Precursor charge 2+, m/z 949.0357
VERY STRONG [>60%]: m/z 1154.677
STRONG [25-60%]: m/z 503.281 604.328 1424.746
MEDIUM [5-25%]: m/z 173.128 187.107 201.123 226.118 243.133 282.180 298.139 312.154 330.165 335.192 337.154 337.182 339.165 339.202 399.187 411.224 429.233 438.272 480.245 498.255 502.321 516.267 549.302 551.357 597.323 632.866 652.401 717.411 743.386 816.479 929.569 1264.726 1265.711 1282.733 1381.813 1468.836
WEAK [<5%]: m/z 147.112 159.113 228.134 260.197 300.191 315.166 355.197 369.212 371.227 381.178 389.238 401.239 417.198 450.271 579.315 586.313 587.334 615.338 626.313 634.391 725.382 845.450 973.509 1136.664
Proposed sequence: VSLESVQPQLVITPASTK
Confidence: 99%
Modifications: none | Molecular formula: C84H145N21O28 | Precursor error: +0.0 ppm | Intensity explained: 77% | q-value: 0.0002 | Residues the ladder does not order: V1-S2, P8-Q9, P14-A15, S16-T17
Annotation: 147.112 -> y1, 335.192 -> y3, 503.281 -> y5, 604.328 -> y6, 717.411 -> y7, 816.479 -> y8, 929.569 -> y9, 1154.677 -> y11, 1282.733 -> y12, 1381.813 -> y13, 1468.836 -> y14, 187.107 -> b2, 300.191 -> b3, 429.233 -> b4, 516.267 -> b5, 615.338 -> b6, 743.386 -> b7, 586.313 -> y6-H2O, 1136.664 -> y11-H2O, 1264.726 -> y12-H2O, 1265.711 -> y12-NH3, 632.866 -> y12-H2O++, 282.180 -> b3-H2O, 411.224 -> b4-H2O, 498.255 -> b5-H2O, 597.323 -> b6-H2O, 725.382 -> b7-H2O, 159.113 -> a2, 401.239 -> a4, 173.128 -> SL-CO internal, 201.123 -> SL internal, 226.118 -> QP internal, 228.134 -> VQ internal, 243.133 -> LE internal, 312.154 -> SLE-H2O internal, 315.166 -> SVQ internal, 330.165 -> SLE internal, 339.202 -> PQL internal, 417.198 -> SLES internal, 438.272 -> PQLV internal, 551.357 -> PQLVI internal, 652.401 -> PQLVIT internal

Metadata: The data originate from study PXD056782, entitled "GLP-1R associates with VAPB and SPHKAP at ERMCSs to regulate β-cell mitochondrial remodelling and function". Sample organism: Rattus norvegicus. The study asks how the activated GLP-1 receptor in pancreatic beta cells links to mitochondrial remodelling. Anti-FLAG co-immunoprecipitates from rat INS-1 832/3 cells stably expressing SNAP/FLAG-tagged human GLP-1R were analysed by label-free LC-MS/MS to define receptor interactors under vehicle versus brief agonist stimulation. Experimental condition: material: beta cell line (insulinoma cells); extract: anti-FLAG co-immunoprecipitate, on-bead tryptic digest. The digest was prepared with trypsin. Instrument: Q Exactive, HCD.